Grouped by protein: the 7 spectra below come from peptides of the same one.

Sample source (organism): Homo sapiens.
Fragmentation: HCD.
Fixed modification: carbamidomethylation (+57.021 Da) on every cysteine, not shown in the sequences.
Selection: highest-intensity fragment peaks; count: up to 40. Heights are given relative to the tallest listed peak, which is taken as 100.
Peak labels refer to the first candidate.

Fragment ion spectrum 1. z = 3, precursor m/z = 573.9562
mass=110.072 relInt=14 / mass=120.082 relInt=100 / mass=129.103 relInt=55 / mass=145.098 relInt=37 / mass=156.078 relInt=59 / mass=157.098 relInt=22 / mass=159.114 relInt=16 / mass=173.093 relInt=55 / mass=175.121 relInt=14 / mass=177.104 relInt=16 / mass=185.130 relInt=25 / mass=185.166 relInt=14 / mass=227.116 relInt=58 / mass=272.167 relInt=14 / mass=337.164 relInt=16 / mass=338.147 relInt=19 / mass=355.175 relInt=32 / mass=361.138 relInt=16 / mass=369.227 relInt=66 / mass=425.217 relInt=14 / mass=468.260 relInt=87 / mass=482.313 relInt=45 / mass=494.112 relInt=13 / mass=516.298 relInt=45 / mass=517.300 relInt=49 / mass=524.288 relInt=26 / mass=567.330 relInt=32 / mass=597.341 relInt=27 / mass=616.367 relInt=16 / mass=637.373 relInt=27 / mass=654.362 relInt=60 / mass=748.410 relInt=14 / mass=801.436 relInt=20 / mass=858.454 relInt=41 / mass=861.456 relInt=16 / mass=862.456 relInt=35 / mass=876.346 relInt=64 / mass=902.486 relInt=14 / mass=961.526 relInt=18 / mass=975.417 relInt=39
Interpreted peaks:
156.078 → y1 +H
227.116 → y2 +A
355.175 → y3 +Q
468.260 → y4 +I
567.330 → y5 +V
654.362 → y6 +S
801.436 → y7 +F
858.454 → y8 +G
157.098 → b2 +GV
337.164 → y3-H2O
338.147 → y3-NH3
129.103 → a2
361.138 → int. TGSD
110.072 → Imm-H
120.082 → Imm-F
Match: GVMTTGSDIGFSVIQAH 99%

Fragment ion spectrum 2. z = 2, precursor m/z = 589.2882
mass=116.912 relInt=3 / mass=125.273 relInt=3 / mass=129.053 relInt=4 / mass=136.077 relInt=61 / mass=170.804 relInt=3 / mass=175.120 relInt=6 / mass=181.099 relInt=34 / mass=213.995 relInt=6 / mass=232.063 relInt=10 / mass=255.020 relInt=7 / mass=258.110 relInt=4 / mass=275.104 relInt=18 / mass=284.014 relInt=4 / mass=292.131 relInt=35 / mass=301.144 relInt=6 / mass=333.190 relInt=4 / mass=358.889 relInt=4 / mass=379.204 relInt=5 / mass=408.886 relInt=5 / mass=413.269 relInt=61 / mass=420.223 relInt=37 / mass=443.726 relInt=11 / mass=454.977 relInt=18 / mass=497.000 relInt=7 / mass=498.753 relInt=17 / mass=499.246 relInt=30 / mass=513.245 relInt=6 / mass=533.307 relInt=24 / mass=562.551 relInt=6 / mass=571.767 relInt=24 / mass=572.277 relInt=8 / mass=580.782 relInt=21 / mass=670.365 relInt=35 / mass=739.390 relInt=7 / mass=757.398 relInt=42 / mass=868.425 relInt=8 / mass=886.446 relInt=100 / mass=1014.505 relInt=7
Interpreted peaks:
175.120 → y1 +R
333.190 → y3 +SA
420.223 → y4 +S
533.307 → y5 +L
670.365 → y6 +H
757.398 → y7 +S
379.204 → y7²⁺
886.446 → y8 +E
443.726 → y8²⁺
1014.505 → y9 +Q
292.131 → b2 +YQ
739.390 → y7-H2O
868.425 → y8-H2O
498.753 → y9-H2O²⁺
499.246 → y9-NH3²⁺
275.104 → b2-NH3
258.110 → int. QE
136.077 → Imm-Y
Match: YQESHLSSAR 99%

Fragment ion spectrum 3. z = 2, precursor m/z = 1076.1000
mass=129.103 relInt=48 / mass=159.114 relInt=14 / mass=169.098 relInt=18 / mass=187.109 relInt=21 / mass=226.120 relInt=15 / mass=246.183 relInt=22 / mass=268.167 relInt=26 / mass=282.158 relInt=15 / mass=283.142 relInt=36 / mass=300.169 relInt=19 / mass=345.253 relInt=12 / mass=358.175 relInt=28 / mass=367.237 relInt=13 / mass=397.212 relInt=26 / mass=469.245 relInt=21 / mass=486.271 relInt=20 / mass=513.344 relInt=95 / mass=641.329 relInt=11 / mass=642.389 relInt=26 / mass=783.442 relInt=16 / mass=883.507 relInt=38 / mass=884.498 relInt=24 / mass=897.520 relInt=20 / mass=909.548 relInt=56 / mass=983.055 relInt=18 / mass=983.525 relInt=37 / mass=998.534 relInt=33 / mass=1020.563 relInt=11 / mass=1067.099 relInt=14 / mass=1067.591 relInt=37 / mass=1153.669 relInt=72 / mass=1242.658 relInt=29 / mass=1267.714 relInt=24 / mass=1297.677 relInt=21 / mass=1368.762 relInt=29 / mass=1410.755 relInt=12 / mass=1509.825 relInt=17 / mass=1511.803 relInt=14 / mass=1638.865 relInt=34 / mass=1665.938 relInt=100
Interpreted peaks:
246.183 → y2 +VK
345.253 → y3 +V
513.344 → y5 +PA
642.389 → y6 +E
909.548 → y9 +PAV
1153.669 → y11 +PF
1267.714 → y12 +N
1368.762 → y13 +T
1665.938 → y16 +PSL
897.520 → y17²⁺ +K
983.055 → y19²⁺ +GN
187.109 → b2 +SV
358.175 → b4 +GN
486.271 → b5 +K
783.442 → b8 +PSL
884.498 → b9 +T
998.534 → b10 +N
1242.658 → b12 +PF
1410.755 → b14 +PA
1509.825 → b15 +V
1638.865 → b16 +E
129.103 → y1-H2O
169.098 → b2-H2O
226.120 → b3-H2O
469.245 → b5-NH3
159.114 → a2
1067.099 → prec-H2O²⁺
1067.591 → prec-NH3²⁺
268.167 → int. PAV
300.169 → int. GNK
367.237 → int. PAVV
397.212 → int. PAVE
Match: SVGNKPSLTNPFPAVEPAVVK 99%
Apparently also in the isolation window: VSPEEVTIYNHPGIQAELR, charge 2, m/z 1076.56; its peaks: y8 883.507, y9 1020.563, y11 1297.677, y13 1511.803

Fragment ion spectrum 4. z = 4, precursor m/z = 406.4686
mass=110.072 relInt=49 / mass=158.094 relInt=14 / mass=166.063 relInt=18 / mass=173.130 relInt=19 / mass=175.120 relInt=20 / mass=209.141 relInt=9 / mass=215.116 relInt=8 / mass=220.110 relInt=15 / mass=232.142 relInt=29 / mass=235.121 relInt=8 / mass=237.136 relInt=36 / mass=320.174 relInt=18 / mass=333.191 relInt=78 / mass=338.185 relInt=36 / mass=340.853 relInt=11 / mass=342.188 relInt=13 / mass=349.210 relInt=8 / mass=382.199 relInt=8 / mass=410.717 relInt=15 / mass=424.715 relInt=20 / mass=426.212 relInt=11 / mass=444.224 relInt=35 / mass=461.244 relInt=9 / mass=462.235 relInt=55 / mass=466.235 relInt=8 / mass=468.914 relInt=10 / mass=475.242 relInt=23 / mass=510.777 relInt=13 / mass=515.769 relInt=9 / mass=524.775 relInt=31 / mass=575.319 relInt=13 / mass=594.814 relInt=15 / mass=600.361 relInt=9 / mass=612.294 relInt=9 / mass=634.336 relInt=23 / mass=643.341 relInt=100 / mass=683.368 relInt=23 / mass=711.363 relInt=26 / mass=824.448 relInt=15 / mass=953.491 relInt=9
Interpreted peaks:
175.120 → y1 +R
232.142 → y2 +G
333.191 → y3 +T
462.235 → y4 +E
575.319 → y5 +L
594.814 → y10²⁺
643.341 → y11²⁺ +P
338.185 → b3 +TVH
382.199 → b7²⁺
475.242 → b8²⁺ +W
524.775 → b9²⁺ +V
158.094 → y1-NH3
215.116 → y2-NH3
444.224 → y4-H2O
634.336 → y11-H2O²⁺
320.174 → b3-H2O
466.235 → b8-H2O²⁺
515.769 → b9-H2O²⁺
173.130 → a2
209.141 → int. VH-CO
235.121 → int. HP
237.136 → int. VH
426.212 → int. PGDR
612.294 → int. PGDRW
711.363 → int. PGDRWV
110.072 → Imm-H
Match: TVHPGDRWVLETGR 99%

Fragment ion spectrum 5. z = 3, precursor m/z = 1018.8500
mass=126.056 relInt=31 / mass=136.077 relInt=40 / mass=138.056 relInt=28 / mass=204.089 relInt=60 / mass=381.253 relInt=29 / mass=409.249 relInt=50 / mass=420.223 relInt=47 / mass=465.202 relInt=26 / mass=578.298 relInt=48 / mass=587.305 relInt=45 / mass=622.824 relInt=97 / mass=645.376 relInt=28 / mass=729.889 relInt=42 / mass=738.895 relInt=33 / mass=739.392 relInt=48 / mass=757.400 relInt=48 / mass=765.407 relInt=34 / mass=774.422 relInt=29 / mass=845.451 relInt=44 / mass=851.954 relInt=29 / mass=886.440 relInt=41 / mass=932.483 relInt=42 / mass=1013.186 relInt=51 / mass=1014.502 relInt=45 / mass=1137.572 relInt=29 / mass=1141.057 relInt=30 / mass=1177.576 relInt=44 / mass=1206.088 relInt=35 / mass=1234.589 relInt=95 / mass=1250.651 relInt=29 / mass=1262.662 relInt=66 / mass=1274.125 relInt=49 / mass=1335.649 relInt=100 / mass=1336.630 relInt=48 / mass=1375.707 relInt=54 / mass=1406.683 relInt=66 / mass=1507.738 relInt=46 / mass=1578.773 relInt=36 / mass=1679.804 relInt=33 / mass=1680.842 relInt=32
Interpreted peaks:
420.223 → y4
757.400 → y7 +SHL
886.440 → y8 +E
1014.502 → y9 +Q
1177.576 → y10 +Y
1234.589 → y11 +G
1335.649 → y12 +T
1406.683 → y13 +A
1507.738 → y14 +T
1578.773 → y15 +A
1679.804 → y16 +T
1141.057 → y23²⁺
1274.125 → y25²⁺ +HE
409.249 → b4
645.376 → b6 +VH
774.422 → b7 +E
845.451 → b8 +A
932.483 → b9 +S
1262.662 → b13
1375.707 → b14 +I
738.895 → b15²⁺ +T
739.392 → y7-H2O
587.305 → b12-H2O²⁺
622.824 → b13-H2O²⁺
729.889 → b15-H2O²⁺
765.407 → b16-H2O²⁺
851.954 → b18-NH3²⁺
381.253 → a4
1013.186 → prec-NH3³⁺
136.077 → Imm-Y
Match: (-17.03)-QAILVHEASGTTAITATATGYQESHLSSAR 99%

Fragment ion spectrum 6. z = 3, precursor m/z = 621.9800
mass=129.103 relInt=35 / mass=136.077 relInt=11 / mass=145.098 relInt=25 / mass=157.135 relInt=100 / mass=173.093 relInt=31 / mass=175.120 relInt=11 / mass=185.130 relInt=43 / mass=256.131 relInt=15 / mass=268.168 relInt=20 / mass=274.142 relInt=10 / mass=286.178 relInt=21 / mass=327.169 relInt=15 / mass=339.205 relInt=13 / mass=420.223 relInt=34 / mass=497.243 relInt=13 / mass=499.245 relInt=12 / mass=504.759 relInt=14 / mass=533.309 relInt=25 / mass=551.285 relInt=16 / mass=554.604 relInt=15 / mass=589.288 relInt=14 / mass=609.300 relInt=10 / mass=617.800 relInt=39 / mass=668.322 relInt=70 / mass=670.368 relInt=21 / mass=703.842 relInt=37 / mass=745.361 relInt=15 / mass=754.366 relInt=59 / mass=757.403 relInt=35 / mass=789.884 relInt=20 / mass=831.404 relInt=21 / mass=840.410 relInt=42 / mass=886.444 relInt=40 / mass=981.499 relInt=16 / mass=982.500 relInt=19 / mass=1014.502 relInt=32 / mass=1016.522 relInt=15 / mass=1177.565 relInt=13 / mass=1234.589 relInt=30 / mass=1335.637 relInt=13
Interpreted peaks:
175.120 → y1 +R
420.223 → y4 +SSA
533.309 → y5 +L
670.368 → y6 +H
757.403 → y7 +S
886.444 → y8 +E
1014.502 → y9 +Q
1177.565 → y10 +Y
589.288 → y10²⁺
1234.589 → y11 +G
617.800 → y11²⁺
1335.637 → y12 +T
668.322 → y12²⁺
703.842 → y13²⁺ +A
754.366 → y14²⁺ +T
789.884 → y15²⁺ +A
840.410 → y16²⁺ +T
185.130 → b2 +AI
286.178 → b3 +T
499.245 → y9-NH3²⁺
745.361 → y14-H2O²⁺
831.404 → y16-H2O²⁺
268.168 → b3-H2O
339.205 → b4-H2O
157.135 → a2
145.098 → int. TA-CO
173.093 → int. TA
256.131 → int. TAT-H2O
274.142 → int. TAT
136.077 → Imm-Y
Match: AITATATGYQESHLSSAR 90%

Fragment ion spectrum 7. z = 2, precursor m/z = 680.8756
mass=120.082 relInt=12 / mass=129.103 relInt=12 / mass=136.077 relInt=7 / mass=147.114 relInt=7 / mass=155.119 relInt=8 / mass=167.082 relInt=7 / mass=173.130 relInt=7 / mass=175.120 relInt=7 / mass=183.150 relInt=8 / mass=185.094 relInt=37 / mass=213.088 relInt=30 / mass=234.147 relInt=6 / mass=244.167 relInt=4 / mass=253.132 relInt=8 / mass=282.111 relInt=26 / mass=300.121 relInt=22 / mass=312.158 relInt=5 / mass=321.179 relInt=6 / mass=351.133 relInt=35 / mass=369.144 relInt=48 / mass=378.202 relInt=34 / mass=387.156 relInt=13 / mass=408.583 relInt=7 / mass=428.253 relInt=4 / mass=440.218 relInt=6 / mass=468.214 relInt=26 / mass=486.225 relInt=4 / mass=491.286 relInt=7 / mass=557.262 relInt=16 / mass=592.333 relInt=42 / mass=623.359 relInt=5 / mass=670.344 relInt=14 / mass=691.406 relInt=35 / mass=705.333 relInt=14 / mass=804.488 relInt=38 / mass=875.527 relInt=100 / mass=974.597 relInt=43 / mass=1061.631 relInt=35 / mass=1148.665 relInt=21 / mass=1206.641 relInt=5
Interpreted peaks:
147.114 → y1 +K
234.147 → y2 +S
321.179 → y3 +S
378.202 → y4 +G
491.286 → y5 +L
592.333 → y6 +T
691.406 → y7 +V
804.488 → y8 +L
875.527 → y9 +A
974.597 → y10 +V
1061.631 → y11 +S
1148.665 → y12 +S
623.359 → y13²⁺ +P
213.088 → b2 +DP
300.121 → b3 +S
387.156 → b4 +S
486.225 → b5 +V
557.262 → b6 +A
670.344 → b7 +L
129.103 → y1-H2O
282.111 → b3-H2O
369.144 → b4-H2O
468.214 → b5-H2O
185.094 → a2
Match: DPSSVALVTLGSSK 99%

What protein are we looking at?
Nuclear pore membrane glycoprotein 210 (NUP210, Q8TEM1).